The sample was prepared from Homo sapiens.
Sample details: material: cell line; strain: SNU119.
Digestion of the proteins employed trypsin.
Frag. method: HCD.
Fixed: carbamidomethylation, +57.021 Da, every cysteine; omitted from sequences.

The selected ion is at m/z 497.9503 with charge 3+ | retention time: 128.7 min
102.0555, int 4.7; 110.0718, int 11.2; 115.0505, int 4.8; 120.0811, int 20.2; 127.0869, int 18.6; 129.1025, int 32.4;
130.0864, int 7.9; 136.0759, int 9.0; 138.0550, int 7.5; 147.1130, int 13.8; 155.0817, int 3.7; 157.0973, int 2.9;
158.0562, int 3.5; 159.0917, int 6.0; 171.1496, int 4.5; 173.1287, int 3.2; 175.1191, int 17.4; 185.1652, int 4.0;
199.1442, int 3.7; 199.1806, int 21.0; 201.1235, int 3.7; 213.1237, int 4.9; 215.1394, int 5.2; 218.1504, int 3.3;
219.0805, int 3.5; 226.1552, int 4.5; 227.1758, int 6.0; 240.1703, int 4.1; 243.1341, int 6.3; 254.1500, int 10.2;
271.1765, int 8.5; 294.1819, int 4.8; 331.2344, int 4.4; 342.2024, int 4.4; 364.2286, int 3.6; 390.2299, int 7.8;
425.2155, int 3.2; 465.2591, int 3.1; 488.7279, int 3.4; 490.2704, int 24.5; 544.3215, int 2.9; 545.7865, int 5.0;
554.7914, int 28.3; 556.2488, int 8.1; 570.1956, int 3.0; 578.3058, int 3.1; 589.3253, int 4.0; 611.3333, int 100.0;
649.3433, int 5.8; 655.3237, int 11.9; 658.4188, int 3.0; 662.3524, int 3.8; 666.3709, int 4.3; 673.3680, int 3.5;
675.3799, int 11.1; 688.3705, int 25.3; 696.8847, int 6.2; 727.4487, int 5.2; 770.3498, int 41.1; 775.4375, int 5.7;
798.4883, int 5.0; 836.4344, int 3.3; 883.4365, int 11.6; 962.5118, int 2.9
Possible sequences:
1) [Carbamyl]-VKLEAEIATYRR [confident, 99%]
Modifications: carbamylation on the N-terminus
Precursor error: +5.7 ppm
Share of listed intensity explained: 44%
From protein: Keratin, type I cytoskeletal 18 (KRT18, P05783)
Protein's organism: Homo sapiens
Precursor neutral mass: 1490.829 Da
Order not shown by the fragments: A5-E6, A8-R11
Matched peaks:
175.1191 y1+
666.3709 y5+
390.2299 y6++
490.2704 y8++
554.7914 y9++
611.3333 y10++
675.3799 y11++
271.1765 b2+
578.3058 y4-NH3+
649.3433 y5-NH3+
962.5118 y8-NH3+
545.7865 y9-H2O++
254.1500 b2-NH3+
127.0869 b2-H2O++
215.1394 LE-CO internal
243.1341 LE internal
102.0555 imm E
136.0759 imm Y